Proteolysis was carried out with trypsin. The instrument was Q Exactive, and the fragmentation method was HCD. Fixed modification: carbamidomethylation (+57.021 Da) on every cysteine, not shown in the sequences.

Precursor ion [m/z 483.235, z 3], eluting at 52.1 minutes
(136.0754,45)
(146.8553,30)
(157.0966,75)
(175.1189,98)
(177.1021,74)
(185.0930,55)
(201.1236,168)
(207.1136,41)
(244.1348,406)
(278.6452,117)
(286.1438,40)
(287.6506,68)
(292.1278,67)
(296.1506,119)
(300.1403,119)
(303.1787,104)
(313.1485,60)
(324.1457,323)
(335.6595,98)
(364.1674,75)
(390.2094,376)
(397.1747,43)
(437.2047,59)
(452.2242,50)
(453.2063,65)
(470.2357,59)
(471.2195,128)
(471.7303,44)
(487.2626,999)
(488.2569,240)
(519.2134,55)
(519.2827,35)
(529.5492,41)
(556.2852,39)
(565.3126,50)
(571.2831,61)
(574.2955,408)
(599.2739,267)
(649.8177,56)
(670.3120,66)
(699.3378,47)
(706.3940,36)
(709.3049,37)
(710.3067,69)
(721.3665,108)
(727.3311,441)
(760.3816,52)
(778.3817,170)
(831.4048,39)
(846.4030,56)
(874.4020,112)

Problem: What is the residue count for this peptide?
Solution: It contains 13 residues.

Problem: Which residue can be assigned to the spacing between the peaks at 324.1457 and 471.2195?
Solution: Observed 147.0738, residue mass 147.0684, matched to phenylalanine (F).

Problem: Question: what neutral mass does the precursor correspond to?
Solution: 1446.683 Da, from (m/z − 1.00728) × 3.

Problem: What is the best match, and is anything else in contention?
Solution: HWFQAGFSPSGAR
Match confidence: confident, 99%

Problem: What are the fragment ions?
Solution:
157.0966 int(SP-CO)
175.1189 y1
185.0930 int(SP)
244.1348 y5^2
278.6452 y6-H2O^2
287.6506 y6^2
292.1278 int(GFS)
296.1506 a2
300.1403 b4^2
303.1787 y3
313.1485 int(PSGA)
324.1457 b2
335.6595 b5^2
364.1674 b6^2
390.2094 y4
453.2063 b3-H2O
470.2357 y5-NH3
471.2195 b3
487.2626 y5
556.2852 y6-H2O
574.2955 y6
599.2739 b4
670.3120 b5
699.3378 a6
710.3067 b6-NH3
721.3665 y7
727.3311 b6
760.3816 y8-H2O
778.3817 y8
831.4048 y9-H2O
846.4030 a7
874.4020 b7

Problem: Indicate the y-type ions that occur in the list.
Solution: y1, y3, y4, y5, y6, y7 and y8.

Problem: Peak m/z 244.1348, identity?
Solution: Peak at m/z 244.1348, assigned y5^2: the last 5 residues (PSGAR), charge 2+.

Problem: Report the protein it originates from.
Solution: Protein-lysine 6-oxidase (Lox, P28301), residues 117 to 129.